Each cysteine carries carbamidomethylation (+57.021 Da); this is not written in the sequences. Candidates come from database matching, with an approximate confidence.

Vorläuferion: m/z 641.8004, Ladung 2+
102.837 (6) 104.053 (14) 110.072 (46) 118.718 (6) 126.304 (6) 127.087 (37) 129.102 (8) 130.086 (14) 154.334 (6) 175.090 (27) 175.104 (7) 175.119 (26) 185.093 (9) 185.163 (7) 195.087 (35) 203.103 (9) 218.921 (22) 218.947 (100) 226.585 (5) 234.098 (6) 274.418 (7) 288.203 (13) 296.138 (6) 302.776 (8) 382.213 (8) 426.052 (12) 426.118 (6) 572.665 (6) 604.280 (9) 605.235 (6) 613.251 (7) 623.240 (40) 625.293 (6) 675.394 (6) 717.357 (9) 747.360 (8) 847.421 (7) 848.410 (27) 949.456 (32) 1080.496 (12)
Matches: {"TTMTTSQELDR": "very high"}
Modifications: none
Theoretical neutral mass: 1281.5871 Da
Error: -0.6 ppm
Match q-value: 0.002
Protein: Bruchpilot, isoform N (brp, A0ACD4DAP6)
Residues: 1074-1084
Taxon: Drosophila melanogaster
Observed mass: 1281.586 Da
What each peak is:
y1+ 175.119
y6+ 747.360
y7+ 848.410
y8+ 949.456
y9+ 1080.496
b2+ 203.103
b2-H2O+ 185.093
M immonium 104.053

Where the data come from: The biological material was derived from Drosophila melanogaster. Conditions of this sample: material: flight muscle. Digestion protease: trypsin. Instrument: Q Exactive HF; fragmentation: HCD.